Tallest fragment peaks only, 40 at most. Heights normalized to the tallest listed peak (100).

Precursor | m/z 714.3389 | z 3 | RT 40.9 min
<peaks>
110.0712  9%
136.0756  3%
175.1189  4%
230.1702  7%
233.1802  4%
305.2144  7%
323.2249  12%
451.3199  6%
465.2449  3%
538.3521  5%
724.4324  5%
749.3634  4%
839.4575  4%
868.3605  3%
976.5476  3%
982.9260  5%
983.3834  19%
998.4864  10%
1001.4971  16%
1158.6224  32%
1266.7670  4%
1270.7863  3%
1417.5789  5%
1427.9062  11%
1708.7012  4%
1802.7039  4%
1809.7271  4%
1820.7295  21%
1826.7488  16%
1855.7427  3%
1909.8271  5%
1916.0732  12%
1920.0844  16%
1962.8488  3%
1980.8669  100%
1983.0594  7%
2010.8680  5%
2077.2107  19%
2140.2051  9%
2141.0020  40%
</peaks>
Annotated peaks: 451.32 y1, 538.35 y2, 724.43 y3, 839.46 y4, 1158.62 y6, 465.24 b1, 868.36 b5, 983.38 b6, 1417.58 b9, 2141.00 precursor, 136.08 imm Y, 305.21 whole tag
Top hit: [TMTpro]-C[Carbamidomethyl]C[Carbamidomethyl]GGEDYRDWSK[TMTpro] (prob. 99%)
Elemental formula: C78[13C]14H139N21[15N]4O29S2; Mass error: -0.7 ppm; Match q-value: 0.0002; Observed mass: 2139.995 Da

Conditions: The sample comes from Rattus norvegicus. Digestion was done with trypsin. Instrument for these spectra: Q Exactive HF.